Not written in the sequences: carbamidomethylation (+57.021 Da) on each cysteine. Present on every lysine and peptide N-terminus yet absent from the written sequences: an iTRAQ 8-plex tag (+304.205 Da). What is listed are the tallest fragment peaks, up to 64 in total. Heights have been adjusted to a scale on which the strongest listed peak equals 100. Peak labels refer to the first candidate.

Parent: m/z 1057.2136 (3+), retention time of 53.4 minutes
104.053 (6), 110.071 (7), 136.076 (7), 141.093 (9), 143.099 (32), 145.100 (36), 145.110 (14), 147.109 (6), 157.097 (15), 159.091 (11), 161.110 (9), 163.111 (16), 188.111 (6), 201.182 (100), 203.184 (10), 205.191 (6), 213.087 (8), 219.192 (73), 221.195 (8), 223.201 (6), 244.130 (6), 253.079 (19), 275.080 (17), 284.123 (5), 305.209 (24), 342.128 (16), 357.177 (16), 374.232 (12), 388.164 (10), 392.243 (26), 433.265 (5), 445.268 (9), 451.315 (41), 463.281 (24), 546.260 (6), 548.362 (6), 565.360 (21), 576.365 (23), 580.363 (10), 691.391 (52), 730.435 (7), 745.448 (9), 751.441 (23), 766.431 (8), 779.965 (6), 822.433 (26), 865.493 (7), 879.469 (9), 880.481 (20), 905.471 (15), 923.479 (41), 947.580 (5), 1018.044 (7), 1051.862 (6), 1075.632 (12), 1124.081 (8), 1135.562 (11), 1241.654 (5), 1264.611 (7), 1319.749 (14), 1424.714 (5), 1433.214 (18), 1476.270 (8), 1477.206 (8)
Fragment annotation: 451.315 (y1 +K); 565.360 (y2 +N); 751.441 (y3 +W); 880.481 (y4 +E); 730.435 (y6(2+) +FK); 779.965 (y7(2+) +V); 1018.044 (y11(2+)); 1124.081 (y13(2+) +PD); 392.243 (b1 +S); 463.281 (b2 +A); 576.365 (b3 +L); 691.391 (b4 +D); 822.433 (b5 +M); 923.479 (b6 +T); 1135.562 (b8 +PD); 1264.611 (b9 +E); 445.268 (b2-18); 905.471 (b6-18); 342.128 (internal-PDE); 104.053 (imm. M); 159.091 (imm. W)
Best candidate: SALDMTPDEMSEVFKEWNK [near certain]
Modifications: only the fixed ones
Molecular formula: C119[13C]21H221N32[15N]3O43S2
Monoisotopic mass: 3168.6240 Da
Error: -1.6 ppm
Backbone bonds with an ion: 14 of 18
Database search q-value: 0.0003
Source protein: 6-phosphogluconate dehydrogenase, decarboxylating (C7M84_002841, A0A423TPQ2)
Precursor neutral mass: 3168.619 Da

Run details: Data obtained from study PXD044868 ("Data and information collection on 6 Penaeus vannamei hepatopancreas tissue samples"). The sample was sourced from Penaeus vannamei. The sample: material: hepatopancreas; treatment: white spot syndrome virus infection; time: 12 h post infection. The protease here was trypsin. Instrument for these spectra: Q Exactive HF.